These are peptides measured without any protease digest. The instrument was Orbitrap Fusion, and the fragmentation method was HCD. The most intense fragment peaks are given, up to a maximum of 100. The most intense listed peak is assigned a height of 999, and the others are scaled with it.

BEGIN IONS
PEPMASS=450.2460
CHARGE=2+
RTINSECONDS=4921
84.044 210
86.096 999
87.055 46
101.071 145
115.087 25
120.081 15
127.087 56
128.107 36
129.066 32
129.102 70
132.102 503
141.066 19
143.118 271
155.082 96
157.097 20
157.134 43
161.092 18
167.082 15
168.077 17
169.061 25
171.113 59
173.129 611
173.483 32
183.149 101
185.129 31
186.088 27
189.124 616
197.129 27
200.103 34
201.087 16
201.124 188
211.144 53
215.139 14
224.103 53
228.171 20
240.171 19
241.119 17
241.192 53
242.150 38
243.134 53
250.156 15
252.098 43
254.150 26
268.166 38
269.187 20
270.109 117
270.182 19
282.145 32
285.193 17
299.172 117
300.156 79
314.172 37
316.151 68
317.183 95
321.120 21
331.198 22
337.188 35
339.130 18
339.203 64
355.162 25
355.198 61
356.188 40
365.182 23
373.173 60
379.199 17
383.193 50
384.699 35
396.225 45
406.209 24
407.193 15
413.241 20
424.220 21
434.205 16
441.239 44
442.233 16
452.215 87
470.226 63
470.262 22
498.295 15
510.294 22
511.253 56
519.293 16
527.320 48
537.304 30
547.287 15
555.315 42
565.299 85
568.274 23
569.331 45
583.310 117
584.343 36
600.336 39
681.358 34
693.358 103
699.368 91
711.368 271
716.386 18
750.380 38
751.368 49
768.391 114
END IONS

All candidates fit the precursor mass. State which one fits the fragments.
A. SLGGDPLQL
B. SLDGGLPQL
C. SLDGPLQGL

Answer: C

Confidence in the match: high
Explained peaks: 84.044: imm(Q-NH3) | 86.096: imm(L/I) | 101.071: imm(Q) | 127.087: GP-CO internal | 132.102: y1 | 155.082: GP internal | 171.113: y2-H2O | 173.129: a2 | 183.149: PL-CO internal | 186.088: QG internal | 189.124: y2 | 201.124: b2 | 211.144: PL internal | 242.150: LQ internal | 268.166: GPL internal | 270.109: DGP internal | 299.172: y3-H2O | 300.156: y3-NH3 | 316.151: b3 | 317.183: y3 | 339.203: PLQ internal | 355.162: b4-H2O | 373.173: b4 | 383.193: LDGP internal | 396.225: GPLQ internal | 413.241: y4-NH3 | 441.239: parent-H2O^2 | 442.233: a5 | 452.215: b5-H2O | 470.226: b5 | 510.294: y5-NH3 | 527.320: y5 | 555.315: a6 | 565.299: b6-H2O | 583.310: b6 | 584.343: y6 | 681.358: y7-H2O | 693.358: b7-H2O | 699.368: y7 | 711.368: b7 | 750.380: b8-H2O | 751.368: b8-NH3 | 768.391: b8